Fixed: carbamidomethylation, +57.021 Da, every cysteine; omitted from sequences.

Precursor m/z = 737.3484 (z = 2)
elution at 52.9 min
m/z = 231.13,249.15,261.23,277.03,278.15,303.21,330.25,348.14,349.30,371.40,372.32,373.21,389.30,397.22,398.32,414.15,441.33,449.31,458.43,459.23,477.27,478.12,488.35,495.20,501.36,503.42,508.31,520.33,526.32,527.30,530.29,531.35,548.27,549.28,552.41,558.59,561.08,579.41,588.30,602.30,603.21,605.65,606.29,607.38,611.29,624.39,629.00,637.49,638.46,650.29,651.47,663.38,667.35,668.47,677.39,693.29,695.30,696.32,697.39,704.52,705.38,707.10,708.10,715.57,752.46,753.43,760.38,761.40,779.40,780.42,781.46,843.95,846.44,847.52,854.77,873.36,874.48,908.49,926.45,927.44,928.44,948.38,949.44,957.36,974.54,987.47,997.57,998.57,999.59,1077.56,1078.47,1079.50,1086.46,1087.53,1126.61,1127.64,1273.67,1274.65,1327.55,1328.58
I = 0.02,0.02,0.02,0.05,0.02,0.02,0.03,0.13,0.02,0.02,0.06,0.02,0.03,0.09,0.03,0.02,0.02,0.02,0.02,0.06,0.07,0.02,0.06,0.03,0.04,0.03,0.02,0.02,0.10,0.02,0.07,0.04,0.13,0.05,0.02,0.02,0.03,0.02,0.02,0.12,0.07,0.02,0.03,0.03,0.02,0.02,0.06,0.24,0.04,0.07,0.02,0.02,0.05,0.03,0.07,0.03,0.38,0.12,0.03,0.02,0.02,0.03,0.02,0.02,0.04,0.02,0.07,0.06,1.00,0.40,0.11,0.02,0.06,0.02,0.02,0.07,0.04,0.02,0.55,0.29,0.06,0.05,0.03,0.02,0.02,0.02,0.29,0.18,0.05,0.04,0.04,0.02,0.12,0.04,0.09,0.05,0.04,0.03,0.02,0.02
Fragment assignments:
| m/z | ion |
|---|---|
| 397.22 | y3 |
| 526.32 | y4 |
| 779.40 | y7 |
| 926.45 | y8 |
| 997.57 | y9 |
| 1126.61 | y10 |
| 1273.67 | y11 |
| 637.49 | y11²⁺ |
| 348.14 | b3 |
| 477.27 | b4 |
| 548.27 | b5 |
| 695.30 | b6 |
| 752.46 | b7 |
| 948.38 | b9 |
| 1077.56 | b10 |
| 1327.55 | b12 |
| 607.38 | y5-H2O |
| 908.49 | y8-H2O |
| 330.25 | b3-H2O |
| 459.23 | b4-H2O |
| 530.29 | b5-H2O |
| 677.39 | b6-H2O |
| 667.35 | a6 |
| 398.32 | y3 isotope |
| 478.12 | b4 isotope |
| 527.30 | y4 isotope |
| 549.28 | b5 isotope |
| 696.32 | b6 isotope |
| 753.43 | b7 isotope |
| 780.42 | y7 isotope |
| 927.44 | y8 isotope |
| 949.44 | b9 isotope |
| 998.57 | y9 isotope |
| 1127.64 | y10 isotope |
| 1274.65 | y11 isotope |
| 1328.58 | b12 isotope |
ID: AEFEAFGPVESYK
Match probability: 0.99
Calculated mass: 1472.6824 Da; Mass error: -0.1 ppm; Cleavages seen: 9 of 12; Protein: RRM domain-containing protein (TCDM_01271, V5BZ70); Taxon: Trypanosoma cruzi; Precursor neutral mass: 1472.682 Da

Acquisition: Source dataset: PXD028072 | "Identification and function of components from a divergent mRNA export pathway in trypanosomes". Sample origin: Trypanosoma cruzi Dm28c. Sample details: strain: Dm28c; treatment: pull-down bait TcSub2. The proteins were cleaved with trypsin. Instrument | LTQ Orbitrap XL ETD. Fragments were measured at unit resolution, so match them within 0.5 m/z.